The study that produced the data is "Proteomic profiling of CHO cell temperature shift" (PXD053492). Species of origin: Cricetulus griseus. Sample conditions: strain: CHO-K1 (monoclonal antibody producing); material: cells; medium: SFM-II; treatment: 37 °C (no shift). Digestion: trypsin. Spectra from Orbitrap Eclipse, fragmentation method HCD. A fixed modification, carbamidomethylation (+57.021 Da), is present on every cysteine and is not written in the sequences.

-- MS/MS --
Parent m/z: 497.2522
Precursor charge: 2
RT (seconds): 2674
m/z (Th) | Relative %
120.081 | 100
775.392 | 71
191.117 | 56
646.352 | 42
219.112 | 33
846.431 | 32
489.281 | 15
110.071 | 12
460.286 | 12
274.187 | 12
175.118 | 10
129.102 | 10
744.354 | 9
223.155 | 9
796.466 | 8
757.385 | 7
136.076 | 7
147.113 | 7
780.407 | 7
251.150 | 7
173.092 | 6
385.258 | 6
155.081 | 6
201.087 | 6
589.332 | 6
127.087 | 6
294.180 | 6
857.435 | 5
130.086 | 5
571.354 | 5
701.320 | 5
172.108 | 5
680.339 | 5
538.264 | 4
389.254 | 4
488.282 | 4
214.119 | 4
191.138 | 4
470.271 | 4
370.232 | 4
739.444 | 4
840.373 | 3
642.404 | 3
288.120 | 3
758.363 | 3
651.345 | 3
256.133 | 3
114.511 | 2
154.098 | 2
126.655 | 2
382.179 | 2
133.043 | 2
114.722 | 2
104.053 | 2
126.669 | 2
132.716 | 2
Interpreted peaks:
175.12,y1
389.25,y3
460.29,y4
589.33,y5
646.35,y6
775.39,y7
846.43,y8
219.11,b2
757.39,y7-H2O
758.36,y7-NH3
191.12,a2
155.08,int. AT-H2O
173.09,int. AT
201.09,int. AE
120.08,imm(F)
Peptide candidates:
#1 FAEGEATLR 99%
Mods: none; Formula: C43H68N12O15; Observed mass: 992.490 Da
Likely co-fragmented peptide: HLTDAYFK (2+), giving y1 147.11, b2 251.15, y2 294.18, b5 538.26, b6 701.32, y6 744.35, y7 857.44